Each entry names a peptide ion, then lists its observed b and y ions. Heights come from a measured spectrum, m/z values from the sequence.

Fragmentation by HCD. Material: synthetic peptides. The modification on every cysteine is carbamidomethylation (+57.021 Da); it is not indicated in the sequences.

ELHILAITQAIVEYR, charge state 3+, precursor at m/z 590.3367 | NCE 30
175.119 : 8 "y1"
283.650 : 3 "y4^2"
338.182 : 31 "y2"
340.192 : 7 "y5^2"
380.193 : 12 "b3"
395.745 : 4 "b7^2"
439.740 : 2 "y7^2"
446.269 : 12 "b8^2"
467.225 : 37 "y3"
490.264 : 3 "y8^2"
493.277 : 14 "b4"
510.298 : 10 "b9^2"
545.816 : 15 "b10^2"
566.293 : 100 "y4"
606.361 : 15 "b5"
677.398 : 60 "b6"
679.377 : 69 "y5"
750.414 : 65 "y6"
790.482 : 38 "b7"
878.473 : 18 "y7"
891.530 : 8 "b8"
979.521 : 6 "y8"
1019.588 : 4 "b9"
1090.625 : 13 "b10"

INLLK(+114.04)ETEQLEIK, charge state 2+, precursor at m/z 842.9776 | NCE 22
147.113 : 21 "y1"
228.134 : 33 "b2"
260.197 : 30 "y2"
341.218 : 61 "b3"
389.239 : 22 "y3"
454.302 : 27 "b4"
502.324 : 17 "y4"
616.330 : 13 "y9^2"
630.382 : 16 "y5"
672.872 : 33 "y10^2"
696.440 : 49 "b5"
713.383 : 8 "b11^2"
729.414 : 100 "y11^2"
759.425 : 22 "y6"
769.925 : 11 "b12^2"
786.436 : 58 "y12^2"
860.472 : 34 "y7"
926.531 : 13 "b7"
989.515 : 96 "y8"
1055.573 : 17 "b8"
1183.632 : 9 "b9"
1231.653 : 85 "y9"
1296.716 : 22 "b10"
1344.737 : 28 "y10"
1425.758 : 24 "b11"
1457.821 : 10 "y11"
1538.842 : 18 "b12"

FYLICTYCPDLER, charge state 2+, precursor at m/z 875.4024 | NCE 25
175.119 : 4 "y1"
304.162 : 4 "y2"
311.139 : 72 "b2"
417.246 : 6 "y3"
424.223 : 85 "b3"
532.273 : 1 "y4"
537.307 : 16 "b4"
607.252 : 15 "y9^2"
629.325 : 35 "y5"
663.794 : 8 "y10^2"
697.338 : 4 "b5"
720.336 : 11 "y11^2"
789.356 : 33 "y6"
798.385 : 3 "b6"
801.868 : 3 "y12^2"
952.419 : 32 "y7"
961.449 : 2 "b7"
1053.467 : 43 "y8"
1121.479 : 3 "b8"
1213.498 : 100 "y9"
1326.582 : 33 "y10"
1439.666 : 11 "y11"

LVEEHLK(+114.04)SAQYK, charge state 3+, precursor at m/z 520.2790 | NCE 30
147.113 : 10 "y1"
213.160 : 16 "b2"
310.176 : 14 "y2"
438.235 : 3 "y3"
476.267 : 2 "y7^2"
544.796 : 32 "y8^2"
596.304 : 17 "y5"
608.304 : 5 "b5"
609.317 : 16 "y9^2"
673.839 : 100 "y10^2"
723.373 : 74 "y11^2"
838.442 : 16 "y6"
951.526 : 10 "y7"
1088.585 : 3 "y8"

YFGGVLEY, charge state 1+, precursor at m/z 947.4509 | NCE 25
311.139 : 21 "b2"
424.208 : 20 "y3"
425.182 : 36 "b4"
523.276 : 9 "y4"
524.250 : 100 "b5"
580.298 : 8 "y5"
637.334 : 91 "b6"
766.377 : 81 "b7"
784.388 : 8 "y7"

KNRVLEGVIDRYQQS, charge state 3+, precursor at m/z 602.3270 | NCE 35
106.050 : 27 "y1"
200.127 : 2 "b3^2"
234.108 : 14 "y2"
249.661 : 3 "b4^2"
306.203 : 12 "b5^2"
370.724 : 20 "b6^2"
399.235 : 41 "b7^2"
448.769 : 56 "b8^2"
498.315 : 11 "b4"
505.311 : 5 "b9^2"
562.825 : 4 "b10^2"
611.399 : 14 "b5"
640.875 : 39 "b11^2"
681.331 : 23 "y5"
722.407 : 28 "b12^2"
740.441 : 37 "b6"
781.918 : 5 "y13^2"
786.436 : 100 "b13^2"
796.358 : 74 "y6"
838.939 : 26 "y14^2"
850.466 : 20 "b14^2"
896.531 : 43 "b8"
909.442 : 95 "y7"
1008.511 : 7 "y8"
1065.532 : 23 "y9"
1124.642 : 6 "b10"
1194.575 : 5 "y10"

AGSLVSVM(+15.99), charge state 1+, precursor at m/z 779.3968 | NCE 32
166.053 : 100 "y1"
216.098 : 18 "b3"
265.122 : 33 "y2"
329.182 : 38 "b4"
352.154 : 29 "y3"
428.250 : 14 "b5"
451.222 : 12 "y4"
515.282 : 9 "b6"
564.306 : 2 "y5"
614.351 : 2 "b7"

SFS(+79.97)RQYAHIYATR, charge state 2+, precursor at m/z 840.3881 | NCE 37
175.119 : 100 "y1"
235.108 : 13 "b2"
276.167 : 14 "y2"
347.204 : 25 "y3"
416.227 : 9 "y7^2"
510.267 : 38 "y4"
623.351 : 35 "y5"
639.839 : 18 "y10^2"
760.410 : 58 "y6"
831.447 : 47 "y7"
994.510 : 69 "y8"
1122.569 : 66 "y9"
1278.670 : 9 "y10"

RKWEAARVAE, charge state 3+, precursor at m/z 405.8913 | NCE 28
143.105 : 2 "b2^2"
148.060 : 39 "y1"
219.098 : 10 "y2"
236.145 : 22 "b3^2"
285.203 : 20 "b2"
300.666 : 22 "b4^2"
308.674 : 3 "y6^2"
336.185 : 15 "b5^2"
371.703 : 1 "b6^2"
449.754 : 31 "b7^2"
471.283 : 12 "b3"
474.267 : 14 "y4"
499.288 : 16 "b8^2"
530.283 : 1 "y9^2"
534.807 : 59 "b9^2"
545.304 : 67 "y5"
600.325 : 11 "b4"
616.341 : 100 "y6"
671.362 : 2 "b5"
745.384 : 26 "y7"
931.463 : 5 "y8"